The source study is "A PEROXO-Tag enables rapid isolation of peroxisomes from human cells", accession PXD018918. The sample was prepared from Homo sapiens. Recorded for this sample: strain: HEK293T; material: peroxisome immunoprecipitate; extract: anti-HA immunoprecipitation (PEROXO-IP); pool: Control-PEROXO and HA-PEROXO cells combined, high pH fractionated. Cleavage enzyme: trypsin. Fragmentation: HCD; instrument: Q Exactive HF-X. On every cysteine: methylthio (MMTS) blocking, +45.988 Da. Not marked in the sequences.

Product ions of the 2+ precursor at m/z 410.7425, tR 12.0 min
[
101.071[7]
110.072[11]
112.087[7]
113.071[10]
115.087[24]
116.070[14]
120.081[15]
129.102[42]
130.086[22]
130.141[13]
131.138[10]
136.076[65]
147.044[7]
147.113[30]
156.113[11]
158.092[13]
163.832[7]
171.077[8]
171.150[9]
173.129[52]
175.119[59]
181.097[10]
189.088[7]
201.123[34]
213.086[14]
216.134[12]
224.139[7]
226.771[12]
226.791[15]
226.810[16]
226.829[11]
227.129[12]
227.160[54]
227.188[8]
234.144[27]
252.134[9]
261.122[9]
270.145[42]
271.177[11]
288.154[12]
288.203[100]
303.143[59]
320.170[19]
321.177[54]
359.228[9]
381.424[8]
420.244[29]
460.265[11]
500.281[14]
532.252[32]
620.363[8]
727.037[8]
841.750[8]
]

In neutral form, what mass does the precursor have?
819.470 Da = 2 × (m/z − 1.00728).

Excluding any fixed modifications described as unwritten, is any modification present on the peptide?
No, there is none to report.

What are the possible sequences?
1. ISTVVSSK, 99%

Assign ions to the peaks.
321.18 y3 | 173.13 a2 | 129.10 y1-H2O | 270.15 internal-STV-H2O | 201.12 b2 | 147.11 y1 | 420.24 y4 | 234.14 y2 | 130.09 y1-NH3 | 216.13 y2-H2O | 288.15 internal-STV | 620.36 y6

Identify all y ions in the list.
y1, y2, y3, y4 and y6.

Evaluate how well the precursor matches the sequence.
The calculated m/z is 410.7424, so the error is +0.3 ppm.

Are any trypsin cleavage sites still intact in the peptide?
The peptide contains none.

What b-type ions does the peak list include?
b2.